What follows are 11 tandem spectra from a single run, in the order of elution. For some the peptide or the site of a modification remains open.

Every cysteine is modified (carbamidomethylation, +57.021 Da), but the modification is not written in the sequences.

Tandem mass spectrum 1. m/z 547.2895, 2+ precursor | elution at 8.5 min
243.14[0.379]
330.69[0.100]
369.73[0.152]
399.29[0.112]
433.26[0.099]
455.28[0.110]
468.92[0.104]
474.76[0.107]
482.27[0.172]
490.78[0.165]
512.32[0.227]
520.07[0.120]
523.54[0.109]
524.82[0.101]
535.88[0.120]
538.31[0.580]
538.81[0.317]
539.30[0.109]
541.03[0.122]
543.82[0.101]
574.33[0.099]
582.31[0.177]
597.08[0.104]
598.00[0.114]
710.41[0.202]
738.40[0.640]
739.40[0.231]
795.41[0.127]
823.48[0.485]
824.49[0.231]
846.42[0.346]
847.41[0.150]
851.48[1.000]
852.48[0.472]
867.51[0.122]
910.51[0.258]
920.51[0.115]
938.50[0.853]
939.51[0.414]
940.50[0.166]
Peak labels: y2 +SH at 243.14; y5 +PEI at 582.31; y7 +RN at 852.48; y8²⁺ +Q at 490.78; b4 at 512.32; b6 +PE at 738.40; b6²⁺ at 369.73; b7 +I at 851.48; b8 +S at 938.50; b8-H2O at 920.51; a6 at 710.41; a8 at 910.51; prec-H2O²⁺ at 538.31; b6 M+1 at 739.40; b8 M+1 at 939.51
Best candidate: IQRNPEISH
Probability correct: 99%
Alternative assignments: none close

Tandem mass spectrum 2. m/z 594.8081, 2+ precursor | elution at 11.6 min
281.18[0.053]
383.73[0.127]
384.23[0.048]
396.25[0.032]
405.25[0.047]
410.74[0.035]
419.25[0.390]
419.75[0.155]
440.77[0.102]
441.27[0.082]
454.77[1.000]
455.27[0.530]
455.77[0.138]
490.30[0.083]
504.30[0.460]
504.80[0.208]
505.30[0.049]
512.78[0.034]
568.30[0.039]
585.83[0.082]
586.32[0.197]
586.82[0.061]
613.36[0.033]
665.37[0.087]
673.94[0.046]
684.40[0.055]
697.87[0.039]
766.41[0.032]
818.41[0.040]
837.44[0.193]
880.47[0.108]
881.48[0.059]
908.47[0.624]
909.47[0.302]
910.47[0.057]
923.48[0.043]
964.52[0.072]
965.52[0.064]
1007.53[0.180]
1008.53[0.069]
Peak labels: y2 +VY at 281.18; y10 at 964.52; b7 at 665.37; b8 +T at 766.41; b8²⁺ at 383.73; b9 +A at 837.44; b9²⁺ at 419.25; b10 +A at 908.47; b11 +V at 1007.53; b11²⁺ at 504.30; y4-H2O at 405.25; a10 at 880.47; prec-H2O²⁺ at 585.83; b10 M+1 at 909.47; b11 M+1 at 1008.53
Best candidate: SHGRVGATAAVY
Probability correct: 99%
Alternative assignments: none close

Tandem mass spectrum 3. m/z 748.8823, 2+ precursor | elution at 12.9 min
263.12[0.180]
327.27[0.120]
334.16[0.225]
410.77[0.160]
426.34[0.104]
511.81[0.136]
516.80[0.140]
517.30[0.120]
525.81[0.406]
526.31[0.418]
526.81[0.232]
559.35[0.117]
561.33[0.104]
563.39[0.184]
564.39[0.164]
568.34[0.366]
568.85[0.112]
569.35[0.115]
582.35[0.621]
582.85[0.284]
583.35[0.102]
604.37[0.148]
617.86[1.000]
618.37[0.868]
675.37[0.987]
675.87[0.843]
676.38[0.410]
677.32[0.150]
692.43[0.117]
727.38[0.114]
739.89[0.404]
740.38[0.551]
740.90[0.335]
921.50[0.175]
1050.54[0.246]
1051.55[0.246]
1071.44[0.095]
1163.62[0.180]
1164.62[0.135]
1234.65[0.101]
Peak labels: y2 +DE at 263.12; y3 +A at 334.16; y6 +TEI at 677.32; y9 +HQE at 1071.44; b3 +KVV at 327.27; b4 +V at 426.34; b5 +H at 563.39; b7²⁺ +QE at 410.77; b8 +T at 921.50; b9 +E at 1050.54; b9²⁺ at 525.81; b10 +I at 1163.62; b10²⁺ at 582.35; b11 +A at 1234.65; b11²⁺ at 617.86; b12²⁺ +D at 675.37; prec-H2O²⁺ at 739.89; b10 M+1 at 1164.62
Best candidate: KVVVHQETEIADE
Probability correct: 99%
Alternative assignments: none close

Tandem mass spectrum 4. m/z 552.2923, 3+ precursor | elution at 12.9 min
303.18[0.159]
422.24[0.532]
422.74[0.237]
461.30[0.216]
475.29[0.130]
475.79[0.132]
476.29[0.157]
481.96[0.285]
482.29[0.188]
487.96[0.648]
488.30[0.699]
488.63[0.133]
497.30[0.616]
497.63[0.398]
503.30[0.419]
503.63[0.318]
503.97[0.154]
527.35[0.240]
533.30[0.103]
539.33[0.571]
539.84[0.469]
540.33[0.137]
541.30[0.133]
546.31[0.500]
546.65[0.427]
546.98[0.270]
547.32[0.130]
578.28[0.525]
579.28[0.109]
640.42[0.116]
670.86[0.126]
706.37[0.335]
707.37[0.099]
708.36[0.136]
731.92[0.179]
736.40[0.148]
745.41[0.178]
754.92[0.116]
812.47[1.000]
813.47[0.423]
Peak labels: y2 +HF at 303.18; y5 +STS at 578.28; y6 +K at 706.37; y7²⁺ +H at 422.24; y12²⁺ at 670.86; b5 at 527.35; b6 +I at 640.42; b8 +GD at 812.47; b9²⁺ +H at 475.29; b10²⁺ +K at 539.33; b14²⁺ at 745.41; b14³⁺ at 497.30; b14-H2O²⁺ at 736.40; prec-H2O³⁺ at 546.31; y5 M+1 at 579.28; y6 M+1 at 707.37; b8 M+1 at 813.47
Best candidate: TGRLVIGDHKSTSHF
Probability correct: 99%
Alternative assignments: none close

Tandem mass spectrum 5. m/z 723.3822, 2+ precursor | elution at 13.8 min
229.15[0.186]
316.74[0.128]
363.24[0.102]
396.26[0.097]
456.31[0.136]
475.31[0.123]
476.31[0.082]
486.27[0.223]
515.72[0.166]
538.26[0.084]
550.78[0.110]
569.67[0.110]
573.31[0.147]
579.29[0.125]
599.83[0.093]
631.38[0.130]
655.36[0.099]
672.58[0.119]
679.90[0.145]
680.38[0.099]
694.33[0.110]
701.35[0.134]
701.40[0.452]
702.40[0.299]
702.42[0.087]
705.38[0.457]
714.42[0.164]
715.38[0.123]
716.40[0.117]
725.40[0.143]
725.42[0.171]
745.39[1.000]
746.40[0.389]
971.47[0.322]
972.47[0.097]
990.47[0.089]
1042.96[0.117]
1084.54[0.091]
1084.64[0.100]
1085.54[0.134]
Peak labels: y4 at 475.31; y6 +PE at 701.40; y9 +SSD at 990.47; y12²⁺ +RLV at 679.90; b4 at 456.31; b7 +SSD at 745.39; b9 +PE at 971.47; b9²⁺ at 486.27; b10 +I at 1084.64; b11²⁺ +N at 599.83; prec-H2O²⁺ at 714.42; b7 M+1 at 746.40
Best candidate: SRLVSSDPEINTK
Probability correct: 99%
Alternative assignments: none close

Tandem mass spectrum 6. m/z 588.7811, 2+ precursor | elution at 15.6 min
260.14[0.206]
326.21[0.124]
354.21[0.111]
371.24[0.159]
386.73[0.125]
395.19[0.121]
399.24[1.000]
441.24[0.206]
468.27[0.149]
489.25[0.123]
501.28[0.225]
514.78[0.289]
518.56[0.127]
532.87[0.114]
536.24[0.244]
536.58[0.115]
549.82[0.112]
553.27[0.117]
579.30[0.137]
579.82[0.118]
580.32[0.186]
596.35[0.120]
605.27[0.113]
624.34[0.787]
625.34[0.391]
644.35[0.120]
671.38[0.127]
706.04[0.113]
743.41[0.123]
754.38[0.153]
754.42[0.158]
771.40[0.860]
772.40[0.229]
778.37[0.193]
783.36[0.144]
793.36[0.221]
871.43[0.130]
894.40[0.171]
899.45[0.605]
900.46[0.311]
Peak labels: y4 at 553.27; y6 +PQ at 778.37; b3 +RNQ at 399.24; b5 +PQ at 624.34; b6 +F at 771.40; b7 +Q at 899.45; y2-H2O at 260.14; y4-NH3 at 536.24; b6-NH3 at 754.42; a3 at 371.24; a4 at 468.27; a5 at 596.35; a6 at 743.41; a7 at 871.43; prec-H2O²⁺ at 579.82; b5 M+1 at 625.34; b6 M+1 at 772.40; b7 M+1 at 900.46
Best candidate: RNQPQFQQM
Probability correct: 99%
Alternative assignments: none close

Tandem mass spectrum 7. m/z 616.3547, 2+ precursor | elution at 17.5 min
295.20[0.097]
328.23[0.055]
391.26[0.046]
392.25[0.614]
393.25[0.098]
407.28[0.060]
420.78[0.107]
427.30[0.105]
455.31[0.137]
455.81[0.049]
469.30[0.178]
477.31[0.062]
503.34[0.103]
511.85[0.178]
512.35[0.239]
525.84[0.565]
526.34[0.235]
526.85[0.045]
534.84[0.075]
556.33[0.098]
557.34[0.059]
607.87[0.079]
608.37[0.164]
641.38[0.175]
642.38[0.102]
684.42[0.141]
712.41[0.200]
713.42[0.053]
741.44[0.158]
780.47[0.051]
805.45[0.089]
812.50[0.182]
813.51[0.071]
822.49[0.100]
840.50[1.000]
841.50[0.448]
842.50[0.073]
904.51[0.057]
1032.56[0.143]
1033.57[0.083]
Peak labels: y2 +LY at 295.20; y3 +P at 392.25; y7 at 805.45; y8 +V at 904.51; y10 +GA at 1032.56; b4 at 328.23; b5 +V at 427.30; b6 +E at 556.33; b7 +K at 684.42; b8 +G at 741.44; b9 +V at 840.50; b9²⁺ at 420.78; b10²⁺ +P at 469.30; b11²⁺ +L at 525.84; b9-H2O at 822.49; a9 at 812.50; y3 M+1 at 393.25; b9 M+1 at 841.50; y10 M+1 at 1033.57
Best candidate: KAGAVEKGVPLY
Probability correct: 99%
Alternative assignments: none close

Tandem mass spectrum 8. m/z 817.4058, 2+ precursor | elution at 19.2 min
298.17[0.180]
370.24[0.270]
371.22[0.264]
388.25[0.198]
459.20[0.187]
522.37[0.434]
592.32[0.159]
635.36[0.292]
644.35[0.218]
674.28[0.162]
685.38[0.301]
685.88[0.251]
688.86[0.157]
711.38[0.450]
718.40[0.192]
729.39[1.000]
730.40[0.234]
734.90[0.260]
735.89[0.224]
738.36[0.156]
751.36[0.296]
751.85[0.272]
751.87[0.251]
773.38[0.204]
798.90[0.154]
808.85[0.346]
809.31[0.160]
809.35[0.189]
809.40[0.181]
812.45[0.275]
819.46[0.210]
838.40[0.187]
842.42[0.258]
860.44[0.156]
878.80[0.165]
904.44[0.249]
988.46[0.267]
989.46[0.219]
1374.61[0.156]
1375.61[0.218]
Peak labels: y3 +QQL at 388.25; y5 +QQ at 644.35; y6 +E at 773.38; y7 +M at 904.44; b6 at 729.39; b7 +M at 860.44; b12²⁺ at 751.36; y3-H2O at 370.24; b6-H2O at 711.38; b7-H2O at 842.42; prec-NH3²⁺ at 808.85; b6 M+1 at 730.40
Best candidate: ETEKLQMEQQQQL picked at isotope +1
Probability correct: 90%
Alternative assignments: none close

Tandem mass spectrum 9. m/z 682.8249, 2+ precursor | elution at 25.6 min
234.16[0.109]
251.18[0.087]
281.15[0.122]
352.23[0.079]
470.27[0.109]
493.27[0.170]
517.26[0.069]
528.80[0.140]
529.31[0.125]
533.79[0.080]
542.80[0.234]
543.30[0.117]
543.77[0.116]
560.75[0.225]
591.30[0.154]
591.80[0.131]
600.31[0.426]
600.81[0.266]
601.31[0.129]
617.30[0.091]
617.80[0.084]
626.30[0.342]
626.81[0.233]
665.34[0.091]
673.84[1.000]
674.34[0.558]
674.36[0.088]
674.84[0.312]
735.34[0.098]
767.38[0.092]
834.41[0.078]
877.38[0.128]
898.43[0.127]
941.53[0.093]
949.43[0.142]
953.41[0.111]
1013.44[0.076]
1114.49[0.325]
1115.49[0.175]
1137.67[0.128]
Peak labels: y2 +DF at 281.15; y8 at 898.43; y9 +D at 1013.44; y10 +T at 1114.49; y11²⁺ +H at 626.30; b2 +LH at 251.18; b3 +T at 352.23; b7 at 767.38; b9²⁺ +AF at 493.27; b10²⁺ +V at 542.80; b11²⁺ +D at 600.31; prec-H2O²⁺ at 673.84; y10 M+1 at 1115.49
Best candidate: LHTDGDKAFVDF
Probability correct: 99%
Alternative assignments: none close

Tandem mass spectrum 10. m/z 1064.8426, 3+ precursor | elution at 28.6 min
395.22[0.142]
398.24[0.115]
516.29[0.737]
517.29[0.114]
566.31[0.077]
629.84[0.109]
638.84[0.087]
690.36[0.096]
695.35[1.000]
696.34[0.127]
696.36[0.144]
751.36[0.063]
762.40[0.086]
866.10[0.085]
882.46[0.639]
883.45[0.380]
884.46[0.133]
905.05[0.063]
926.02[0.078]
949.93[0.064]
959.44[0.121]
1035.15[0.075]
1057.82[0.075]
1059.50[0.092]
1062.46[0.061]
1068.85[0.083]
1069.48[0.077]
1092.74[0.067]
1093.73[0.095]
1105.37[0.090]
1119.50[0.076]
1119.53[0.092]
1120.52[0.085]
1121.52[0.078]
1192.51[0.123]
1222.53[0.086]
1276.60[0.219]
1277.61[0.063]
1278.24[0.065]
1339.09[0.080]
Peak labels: y5 at 516.29; y9 at 882.46; y13 at 1276.60; b4 at 398.24; b6 +PA at 566.31; b7 +E at 695.35; b11 at 1119.53; b19²⁺ at 959.44; b27²⁺ at 1339.09; b19-H2O²⁺ at 949.93; y5 M+1 at 517.29; b7 M+1 at 696.34; y9 M+1 at 883.45; y13 M+1 at 1277.61
Best candidate: ATQPPAEPPTEPPAQSSTEPPAEPPTAPSAEL
Probability correct: 60%
Alternative assignments: none close

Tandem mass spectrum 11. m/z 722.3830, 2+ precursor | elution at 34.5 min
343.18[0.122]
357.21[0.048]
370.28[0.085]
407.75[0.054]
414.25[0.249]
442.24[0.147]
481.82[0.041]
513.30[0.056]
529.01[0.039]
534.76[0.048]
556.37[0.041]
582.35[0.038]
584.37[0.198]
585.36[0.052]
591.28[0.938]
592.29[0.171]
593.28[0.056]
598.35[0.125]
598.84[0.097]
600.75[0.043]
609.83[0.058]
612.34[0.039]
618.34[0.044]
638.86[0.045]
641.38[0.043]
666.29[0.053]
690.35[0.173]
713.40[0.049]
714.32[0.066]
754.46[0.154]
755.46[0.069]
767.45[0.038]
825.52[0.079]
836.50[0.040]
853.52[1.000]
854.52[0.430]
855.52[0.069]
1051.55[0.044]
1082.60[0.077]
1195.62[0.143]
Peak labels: y6 at 591.28; y7 +V at 690.35; b3 +KIQ at 370.28; b5 +DV at 584.37; b6 +G at 641.38; b7 +L at 754.46; b8 +V at 853.52; b12 at 1195.62; b12²⁺ at 598.35; b8-NH3 at 836.50; a5 at 556.37; a8 at 825.52; prec-H2O²⁺ at 713.40; b5 M+1 at 585.36; y6 M+1 at 592.29; b7 M+1 at 755.46; b8 M+1 at 854.52
Best candidate: KIQDVGLVPMGGVM
Probability correct: 90%
Alternative assignments: none close

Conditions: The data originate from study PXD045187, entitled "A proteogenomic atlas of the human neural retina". Taxonomy: Homo sapiens. Conditions of this sample: material: neural retina; clinical group: healthy (no visual impairment). Proteolytic enzyme: chymotrypsin. For these measurements the instrument was timsTOF Pro 2. Fragment m/z values are accurate only to about 0.5.